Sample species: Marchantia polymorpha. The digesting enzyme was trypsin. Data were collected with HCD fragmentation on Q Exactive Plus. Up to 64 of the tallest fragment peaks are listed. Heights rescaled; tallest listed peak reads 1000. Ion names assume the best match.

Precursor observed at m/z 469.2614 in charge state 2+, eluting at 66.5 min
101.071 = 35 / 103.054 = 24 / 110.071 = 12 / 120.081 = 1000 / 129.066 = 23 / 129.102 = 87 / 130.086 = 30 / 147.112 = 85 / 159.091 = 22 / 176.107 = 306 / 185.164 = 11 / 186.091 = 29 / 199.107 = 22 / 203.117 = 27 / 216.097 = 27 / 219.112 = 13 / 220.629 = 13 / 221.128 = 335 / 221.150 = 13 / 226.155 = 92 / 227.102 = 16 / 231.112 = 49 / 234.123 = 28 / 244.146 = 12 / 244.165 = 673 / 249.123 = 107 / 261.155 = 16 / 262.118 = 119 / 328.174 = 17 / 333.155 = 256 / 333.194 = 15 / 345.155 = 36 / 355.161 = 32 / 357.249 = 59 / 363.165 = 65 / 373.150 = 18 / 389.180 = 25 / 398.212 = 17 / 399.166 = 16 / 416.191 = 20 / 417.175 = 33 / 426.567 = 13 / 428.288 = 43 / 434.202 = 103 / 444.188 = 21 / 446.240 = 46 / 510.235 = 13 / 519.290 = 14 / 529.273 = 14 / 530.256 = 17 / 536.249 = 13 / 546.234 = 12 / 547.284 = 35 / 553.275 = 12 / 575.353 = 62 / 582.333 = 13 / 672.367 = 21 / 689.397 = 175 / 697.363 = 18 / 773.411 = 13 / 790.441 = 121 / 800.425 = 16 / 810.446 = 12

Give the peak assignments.
147.112: y1 +K | 244.165: y2 +P | 357.249: y3 +I | 428.288: y4 +A | 575.353: y5 +F | 689.397: y6 +N | 790.441: y7 +T | 249.123: b2 +FT | 363.165: b3 +N | 510.235: b4 +F | 129.102: y1-H2O | 130.086: y1-NH3 | 226.155: y2-H2O | 672.367: y6-NH3 | 231.112: b2-H2O | 345.155: b3-H2O | 221.128: a2 | 216.097: internal TN | 219.112: internal FA | 234.123: internal NF-CO | 262.118: internal NF | 333.155: internal NFA | 434.202: internal TNFA | 446.240: internal NFAI | 120.081: imm(F)

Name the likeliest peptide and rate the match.
FTNFAIPK - confident, 99%

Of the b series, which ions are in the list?
b2, b3 and b4.

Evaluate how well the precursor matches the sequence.
The calculated m/z comes out at 469.2607, for an error of +1.4 ppm.

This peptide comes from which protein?
TBCC domain-containing protein 1 (AXG93_3661s1320, A0A176VKM6), residues 528 to 535.

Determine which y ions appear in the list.
y1, y2, y3, y4, y5, y6 and y7.